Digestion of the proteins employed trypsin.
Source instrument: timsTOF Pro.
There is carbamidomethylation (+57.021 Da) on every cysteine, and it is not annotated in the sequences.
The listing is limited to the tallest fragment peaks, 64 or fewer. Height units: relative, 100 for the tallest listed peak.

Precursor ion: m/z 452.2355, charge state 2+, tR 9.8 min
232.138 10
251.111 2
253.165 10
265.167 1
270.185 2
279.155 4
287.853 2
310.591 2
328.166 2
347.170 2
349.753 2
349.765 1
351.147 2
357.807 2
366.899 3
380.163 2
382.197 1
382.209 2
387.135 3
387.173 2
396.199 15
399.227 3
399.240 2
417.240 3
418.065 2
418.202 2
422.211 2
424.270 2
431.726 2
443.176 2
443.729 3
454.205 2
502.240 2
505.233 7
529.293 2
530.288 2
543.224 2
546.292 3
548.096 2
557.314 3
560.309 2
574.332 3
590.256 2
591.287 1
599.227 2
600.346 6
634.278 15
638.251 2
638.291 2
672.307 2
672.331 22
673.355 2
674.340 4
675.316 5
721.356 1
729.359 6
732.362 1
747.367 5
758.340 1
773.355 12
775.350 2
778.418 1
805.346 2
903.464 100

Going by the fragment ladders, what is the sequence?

The precursor ion (m/z 452.2355, charge 2+) has a neutral mass of 902.456 Da.

Beginning at water plus a proton (19.018), read the y ions from the C-terminus:
y2 232.138: +213.120 = a gap that fits G + R, or N + V (order open)
y3 347.170: +115.032 = D
y4 418.202: +71.032 = A
y5 505.233: +87.031 = S
y6 634.278: +129.045 = E
Gap between the last y ion and the whole peptide (MH+): 269.19 = a gap that fits L/I + R (order open)

b series, reading in from the N-terminus, initial value a proton (1.007):
b ion 399.240: +398.233 = an unread stretch
b ion 557.314: +158.074 = a gap that fits A + S, or G + T (order open)
b ion 672.331: +115.017 = D
b ion 729.359: +57.028 = G
Last b ion to whole peptide (MH+, less water): 156.09 = R

Combined: <269.19>ESADGR. These steps give only the mass of each gap.

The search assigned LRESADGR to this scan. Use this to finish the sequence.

Gap 269.19 -> LR (269.185)
The peptide's calculated mass is 902.457 Da.

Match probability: 99%
Peak assignments:
y2: 232.138
y3: 347.170
y4: 418.202
y5: 505.233
y6: 634.278
b3: 399.240
b5: 557.314
b5(2+): 279.155
b6: 672.331
b7: 729.359
y7-17: 773.355
y7-17(2+): 387.173
b2-17: 253.165
b3-17: 382.209
precursor-17(2+): 443.729
precursor: 903.464